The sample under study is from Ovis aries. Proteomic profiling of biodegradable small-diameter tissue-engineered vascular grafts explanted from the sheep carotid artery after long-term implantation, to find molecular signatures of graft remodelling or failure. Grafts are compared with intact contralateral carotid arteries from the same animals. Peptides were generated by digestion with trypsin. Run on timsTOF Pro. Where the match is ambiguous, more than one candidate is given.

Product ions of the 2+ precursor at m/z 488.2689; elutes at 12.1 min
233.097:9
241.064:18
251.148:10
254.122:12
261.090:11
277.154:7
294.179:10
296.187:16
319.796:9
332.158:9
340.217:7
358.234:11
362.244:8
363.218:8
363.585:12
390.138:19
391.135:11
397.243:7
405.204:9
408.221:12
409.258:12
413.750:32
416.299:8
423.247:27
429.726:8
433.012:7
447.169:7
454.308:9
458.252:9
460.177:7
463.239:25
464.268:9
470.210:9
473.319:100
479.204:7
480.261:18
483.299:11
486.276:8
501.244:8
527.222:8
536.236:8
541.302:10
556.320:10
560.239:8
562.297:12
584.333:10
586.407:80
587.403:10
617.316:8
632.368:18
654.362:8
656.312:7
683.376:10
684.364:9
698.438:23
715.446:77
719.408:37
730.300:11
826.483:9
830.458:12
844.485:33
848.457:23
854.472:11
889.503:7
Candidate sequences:
  MEEIGLKR: 99%
Molecular formula: C41H74N12O13S
Precursor mass error: +1.4 ppm
Matched intensity: 39%
Bonds covered: 5 of 7
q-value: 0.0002
Neutral mass: 974.523 Da
Residues the ladder does not order: L6-R8
Interpreted peaks:
233.097:9 <a2>
241.064:18 <?>
251.148:10 <?>
254.122:12 <?>
261.090:11 <b2>
277.154:7 <?>
294.179:10 <?>
296.187:16 <?>
319.796:9 <?>
332.158:9 <?>
340.217:7 <?>
358.234:11 <?>
362.244:8 <?>
363.218:8 <?>
363.585:12 <?>
390.138:19 <b3>
391.135:11 <?>
397.243:7 <?>
405.204:9 <?>
408.221:12 <?>
409.258:12 <?>
413.750:32 <y7-H2O^2>
416.299:8 <y3>
423.247:27 <?>
429.726:8 <?>
433.012:7 <?>
447.169:7 <?>
454.308:9 <?>
458.252:9 <?>
460.177:7 <?>
463.239:25 <?>
464.268:9 <?>
470.210:9 <?>
473.319:100 <y4>
479.204:7 <?>
480.261:18 <?>
483.299:11 <?>
486.276:8 <?>
501.244:8 <?>
527.222:8 <?>
536.236:8 <?>
541.302:10 <?>
556.320:10 <?>
560.239:8 <b5>
562.297:12 <?>
584.333:10 <?>
586.407:80 <y5>
587.403:10 <?>
617.316:8 <?>
632.368:18 <?>
654.362:8 <?>
656.312:7 <?>
683.376:10 <?>
684.364:9 <?>
698.438:23 <?>
715.446:77 <y6>
719.408:37 <?>
730.300:11 <?>
826.483:9 <y7-H2O>
830.458:12 <?>
844.485:33 <y7>
848.457:23 <?>
854.472:11 <?>
889.503:7 <?>